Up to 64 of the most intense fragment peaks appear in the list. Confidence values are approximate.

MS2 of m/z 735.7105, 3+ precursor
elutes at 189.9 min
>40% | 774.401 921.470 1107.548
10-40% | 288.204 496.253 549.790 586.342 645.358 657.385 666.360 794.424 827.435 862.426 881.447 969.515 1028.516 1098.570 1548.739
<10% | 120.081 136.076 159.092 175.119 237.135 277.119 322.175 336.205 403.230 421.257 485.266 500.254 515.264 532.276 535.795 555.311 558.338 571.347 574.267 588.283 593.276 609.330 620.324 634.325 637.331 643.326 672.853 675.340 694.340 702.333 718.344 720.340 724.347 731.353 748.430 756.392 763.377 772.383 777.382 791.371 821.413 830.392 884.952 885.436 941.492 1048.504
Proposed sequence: VHVLHAPTNEWFEIEDLR
ID confidence: 99%
Mods: none
Theoretical neutral mass: 2204.1015 Da
Mass error: +3.7 ppm
Bonds covered: 13 of 17
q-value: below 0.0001
Organism: Toxoplasma gondii
Observed mass: 2204.110 Da
Peak annotations:
- 120.081: F immonium
- 159.092: W immonium
- 175.119: y1
- 237.135: b2
- 277.119: internal-FE
- 288.204: y2
- 336.205: b3
- 403.230: y3
- 421.257: internal-VLHA
- 485.266: b9++
- 532.276: y4
- 549.790: b10++
- 586.342: b5
- 645.358: y5
- 657.385: b6
- 756.392: y6-H2O
- 774.401: y6
- 921.470: y7
- 1098.570: b10
- 1107.548: y8
- 1548.739: y12

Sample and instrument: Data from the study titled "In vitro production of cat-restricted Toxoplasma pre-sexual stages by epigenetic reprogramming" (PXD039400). The study's record names Homo sapiens and Toxoplasma gondii RH. Recorded for this sample: strain: RH AP2XII-1 mAID / AP2XI-2 mAID; material: infected human foreskin fibroblast cells; genotype: AP2XII-1 and AP2XI-2 conditional double knockdown (auxin-inducible degron); treatment: indole-3-acetic acid (AP2 depletion); time: 48 h; medium: DMEM with 10% fetal bovine serum. Protease for the digest: trypsin. The instrument used was Q Exactive HF.